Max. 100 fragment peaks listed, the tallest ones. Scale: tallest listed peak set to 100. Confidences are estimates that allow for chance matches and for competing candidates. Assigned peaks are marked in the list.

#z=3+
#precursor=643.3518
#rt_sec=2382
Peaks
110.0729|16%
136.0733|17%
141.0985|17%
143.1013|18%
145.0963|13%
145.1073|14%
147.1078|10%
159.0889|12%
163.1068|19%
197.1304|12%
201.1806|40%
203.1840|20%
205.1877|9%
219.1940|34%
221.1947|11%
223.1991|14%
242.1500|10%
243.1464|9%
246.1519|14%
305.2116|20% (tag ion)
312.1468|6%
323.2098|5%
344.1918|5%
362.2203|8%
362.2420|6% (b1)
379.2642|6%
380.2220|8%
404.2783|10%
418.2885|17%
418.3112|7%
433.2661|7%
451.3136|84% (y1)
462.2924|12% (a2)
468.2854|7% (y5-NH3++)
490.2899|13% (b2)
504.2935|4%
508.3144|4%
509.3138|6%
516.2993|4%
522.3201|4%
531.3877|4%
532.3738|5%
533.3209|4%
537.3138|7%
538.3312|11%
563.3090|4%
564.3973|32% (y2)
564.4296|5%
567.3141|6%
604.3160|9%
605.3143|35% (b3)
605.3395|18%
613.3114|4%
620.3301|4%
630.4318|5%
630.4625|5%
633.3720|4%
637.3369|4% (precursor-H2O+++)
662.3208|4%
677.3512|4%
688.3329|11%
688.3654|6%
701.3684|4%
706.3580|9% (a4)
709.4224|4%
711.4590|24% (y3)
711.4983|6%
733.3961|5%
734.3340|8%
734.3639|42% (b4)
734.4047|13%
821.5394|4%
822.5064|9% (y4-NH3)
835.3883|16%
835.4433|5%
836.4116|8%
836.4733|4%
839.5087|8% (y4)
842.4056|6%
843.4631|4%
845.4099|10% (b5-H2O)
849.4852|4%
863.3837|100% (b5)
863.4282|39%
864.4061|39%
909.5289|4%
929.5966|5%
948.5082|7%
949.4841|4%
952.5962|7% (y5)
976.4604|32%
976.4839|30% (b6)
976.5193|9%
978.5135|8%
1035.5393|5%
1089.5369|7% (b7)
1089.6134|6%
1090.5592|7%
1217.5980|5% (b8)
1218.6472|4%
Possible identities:
1. [+304.2054]-GQDEEILQFLK[+304.2054] 0.99
Monoisotopic mass: 1927.0876 Da
Error: -28.0 ppm
Bonds covered: 10 of 10
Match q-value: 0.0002
Protein match: Protein kinase domain-containing protein (Ahy_A10g047765, A0A445B3K4)
Species: Arachis hypogaea
Observed mass: 1927.034 Da
Order taken from the database: none

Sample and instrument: The sample comes from Arachis hypogaea. Conditions of this sample: run type: fraction series; material: shell; extract: high-pH reversed-phase peptide fraction; itraq channels: mixed treatment conditions. Enzyme: trypsin. Instrument: TripleTOF 5600.